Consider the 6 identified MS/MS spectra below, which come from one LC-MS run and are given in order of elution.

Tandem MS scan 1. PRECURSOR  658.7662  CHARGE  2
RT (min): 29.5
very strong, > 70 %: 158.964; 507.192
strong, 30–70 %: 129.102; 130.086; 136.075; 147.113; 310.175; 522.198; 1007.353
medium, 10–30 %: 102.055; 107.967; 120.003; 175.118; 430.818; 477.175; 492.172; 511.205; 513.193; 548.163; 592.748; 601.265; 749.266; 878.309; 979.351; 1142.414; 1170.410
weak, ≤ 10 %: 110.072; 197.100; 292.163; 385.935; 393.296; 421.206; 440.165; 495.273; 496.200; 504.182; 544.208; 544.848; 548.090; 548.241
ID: AC[+45.9877]RDQEEEYK [good]
Neutral mass: 1315.518 Da
Labelled peaks: 102.06 is immonium E, 129.10 is y1-18, 130.09 is y1-17, 136.08 is immonium Y, 147.11 is y1, 292.16 is y2-18, 310.18 is y2, 421.21 is y3-18, 492.17 is b4, 504.18 is b8(2+), 749.27 is b6, 878.31 is b7, 1007.35 is b8, 1142.41 is a9, 1170.41 is b9

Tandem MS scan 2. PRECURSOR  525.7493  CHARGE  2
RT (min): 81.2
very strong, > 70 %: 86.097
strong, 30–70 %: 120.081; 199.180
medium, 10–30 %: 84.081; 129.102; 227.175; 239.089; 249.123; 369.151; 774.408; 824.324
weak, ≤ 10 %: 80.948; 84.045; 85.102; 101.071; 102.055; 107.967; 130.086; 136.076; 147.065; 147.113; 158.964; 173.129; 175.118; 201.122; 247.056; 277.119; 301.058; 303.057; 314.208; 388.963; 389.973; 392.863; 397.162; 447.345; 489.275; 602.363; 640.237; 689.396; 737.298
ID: LISPQDC[+45.9877]TK [good]
Neutral mass: 1049.484 Da
Labelled peaks: 84.05 is immonium Q-17, 84.08 is immonium K-17, 86.10 is immonium L/I, 101.07 is immonium Q, 129.10 is y1-18, 130.09 is y1-17, 147.11 is y1, 173.13 is int(IS-28), 199.18 is a2, 201.12 is int(IS), 227.18 is b2, 314.21 is b3, 369.15 is y6(2+), 397.16 is y3, 640.24 is y5, 737.30 is y6, 824.32 is y7

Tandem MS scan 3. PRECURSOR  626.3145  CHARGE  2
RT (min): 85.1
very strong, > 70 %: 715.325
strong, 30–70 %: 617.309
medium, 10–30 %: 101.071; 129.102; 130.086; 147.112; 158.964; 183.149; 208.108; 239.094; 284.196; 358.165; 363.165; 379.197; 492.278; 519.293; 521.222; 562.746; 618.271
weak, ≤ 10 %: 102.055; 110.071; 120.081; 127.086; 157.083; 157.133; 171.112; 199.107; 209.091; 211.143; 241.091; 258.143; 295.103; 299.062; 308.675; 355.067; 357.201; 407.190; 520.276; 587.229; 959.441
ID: QPTPLPPPC[+45.9877]QK [good]
Neutral mass: 1250.614 Da
Labelled peaks: 101.07 is a1, 129.10 is y1-18, 130.09 is y1-17, 147.11 is y1, 171.11 is int(PT-28), 183.15 is int(PL-28), 199.11 is int(PT), 208.11 is b2-18, 209.09 is b2-17, 211.14 is int(PL), 258.14 is y2-17, 358.17 is y6(2+), 407.19 is b4-17, 519.29 is b5-18, 520.28 is b5-17, 521.22 is y4, 617.31 is precursor-18(2+), 618.27 is y5, 715.33 is y6, 959.44 is b9-18

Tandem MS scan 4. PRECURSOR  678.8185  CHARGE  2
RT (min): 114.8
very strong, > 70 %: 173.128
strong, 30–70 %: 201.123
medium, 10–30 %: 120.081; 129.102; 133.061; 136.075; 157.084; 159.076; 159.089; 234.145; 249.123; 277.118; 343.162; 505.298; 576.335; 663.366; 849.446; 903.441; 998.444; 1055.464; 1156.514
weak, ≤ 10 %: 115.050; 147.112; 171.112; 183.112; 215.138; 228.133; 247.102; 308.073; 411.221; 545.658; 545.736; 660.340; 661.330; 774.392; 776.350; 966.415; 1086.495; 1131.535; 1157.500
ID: SLTGC[+45.9877]WSAGTISK [good]
Neutral mass: 1355.622 Da
Labelled peaks: 129.10 is y1-18, 147.11 is y1, 159.08 is int(TG), 159.09 is immonium W, 173.13 is a2, 183.11 is b2-18, 201.12 is b2, 215.14 is int(LT), 234.15 is y2, 308.07 is int(TGC[+45.9877]), 505.30 is y5, 576.34 is y6, 663.37 is y7, 849.45 is y8, 998.44 is y9, 1055.46 is y10, 1156.51 is y11

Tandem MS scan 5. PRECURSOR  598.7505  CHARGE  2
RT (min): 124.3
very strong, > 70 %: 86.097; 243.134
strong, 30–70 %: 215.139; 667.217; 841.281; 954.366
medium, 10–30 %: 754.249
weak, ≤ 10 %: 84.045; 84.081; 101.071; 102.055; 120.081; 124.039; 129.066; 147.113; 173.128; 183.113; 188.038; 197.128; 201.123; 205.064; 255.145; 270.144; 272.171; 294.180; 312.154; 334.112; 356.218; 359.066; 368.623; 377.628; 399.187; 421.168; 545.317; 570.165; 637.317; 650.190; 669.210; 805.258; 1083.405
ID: IEISSPC[+45.9877]C[+45.9877]PR [good]
Neutral mass: 1195.486 Da
Labelled peaks: 84.05 is immonium E-18, 86.10 is immonium L/I, 102.06 is immonium E, 173.13 is int(IS-28), 183.11 is int(IS-18), 201.12 is int(IS), 215.14 is a2, 243.13 is b2, 255.15 is y2-17, 272.17 is y2, 334.11 is y5(2+), 356.22 is b3, 368.62 is y6-18(2+), 377.63 is y6(2+), 421.17 is y3, 570.17 is y4, 650.19 is y5-17, 667.22 is y5, 754.25 is y6, 841.28 is y7, 954.37 is y8, 1083.41 is y9

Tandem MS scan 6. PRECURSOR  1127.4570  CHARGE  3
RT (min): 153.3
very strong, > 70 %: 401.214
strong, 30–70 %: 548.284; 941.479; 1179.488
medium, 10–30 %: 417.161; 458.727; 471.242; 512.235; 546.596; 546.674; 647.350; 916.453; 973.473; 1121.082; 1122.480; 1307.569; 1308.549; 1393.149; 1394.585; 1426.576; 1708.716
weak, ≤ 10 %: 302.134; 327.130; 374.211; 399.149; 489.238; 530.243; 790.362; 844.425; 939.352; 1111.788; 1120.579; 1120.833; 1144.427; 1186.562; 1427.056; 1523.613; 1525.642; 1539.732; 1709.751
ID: LDTEAPYC[+45.9877]GPSSYNQGQESGAGC[+45.9877]GPGDVFPER [good]
Neutral mass: 3379.349 Da
Labelled peaks: 302.13 is int(TEA), 327.13 is int(GPGD), 401.21 is y3, 417.16 is int(DTEA), 458.73 is y8(2+), 512.24 is b5-18, 530.24 is b5, 548.28 is y4, 647.35 is y5, 790.36 is b7, 916.45 is y8, 939.35 is b8, 973.47 is y9, 1122.48 is y10, 1179.49 is y11, 1307.57 is y13, 1394.59 is y14, 1523.61 is y15, 1708.72 is y17

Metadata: Digestion was done with trypsin. Spectra were acquired by HCD fragmentation; the instrument was Q Exactive.